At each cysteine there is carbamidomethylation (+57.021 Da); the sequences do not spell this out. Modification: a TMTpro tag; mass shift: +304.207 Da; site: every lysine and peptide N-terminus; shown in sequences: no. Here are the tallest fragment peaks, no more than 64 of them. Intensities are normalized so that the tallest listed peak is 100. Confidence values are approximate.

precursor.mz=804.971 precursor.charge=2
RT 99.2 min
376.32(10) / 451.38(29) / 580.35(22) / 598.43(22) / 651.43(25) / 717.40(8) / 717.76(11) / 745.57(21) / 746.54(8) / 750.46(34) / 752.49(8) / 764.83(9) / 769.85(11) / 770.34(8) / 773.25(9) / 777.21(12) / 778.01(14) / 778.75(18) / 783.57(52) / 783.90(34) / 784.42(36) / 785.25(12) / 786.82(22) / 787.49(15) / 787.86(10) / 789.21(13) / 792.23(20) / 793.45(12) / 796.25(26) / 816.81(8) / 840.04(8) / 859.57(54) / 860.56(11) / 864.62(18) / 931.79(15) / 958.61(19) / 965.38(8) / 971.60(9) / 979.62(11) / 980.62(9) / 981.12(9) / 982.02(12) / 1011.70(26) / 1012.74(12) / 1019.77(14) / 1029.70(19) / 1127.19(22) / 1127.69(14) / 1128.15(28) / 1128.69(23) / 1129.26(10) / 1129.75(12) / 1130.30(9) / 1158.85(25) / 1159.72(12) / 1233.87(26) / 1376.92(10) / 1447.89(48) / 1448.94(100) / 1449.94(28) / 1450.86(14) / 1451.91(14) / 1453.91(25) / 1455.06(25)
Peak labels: 451.38 is y1; 598.43 is y2; 745.57 is y3; 859.57 is y4; 958.61 is y5; 1029.70 is y6; 1233.87 is y8; 376.32 is b1; 580.35 is b3; 651.43 is b4; 750.46 is b5; 864.62 is b6; 1011.70 is b7; 796.25 is precursor-18(2+); 746.54 is y3 iso1; 860.56 is y4 iso1; 1012.74 is b7 iso1
Shortlist:
  AGFAVNFFK (prob. 99%)
Mods: only the fixed ones; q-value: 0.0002; From protein: Bone morphogenetic protein 1 (BMP1, P13497); Protein positions: 538-546; Organism: Homo sapiens; Residues whose order the peaks leave open: G2-F3

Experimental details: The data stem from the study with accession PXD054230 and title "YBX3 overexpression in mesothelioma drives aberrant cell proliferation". Origin (species): Homo sapiens. Sample details: material: cultured cells; extract: OOPS interface (RNA-bound proteins); mixed conditions: mesothelioma patient-derived cell lines 7T, 8T, 13T and healthy primary control cells. The protease here was trypsin. The fragmentation method was CID, and the measurements were made on Orbitrap Fusion Lumos. Low-resolution MS/MS; allow 0.5 m/z on fragment masses.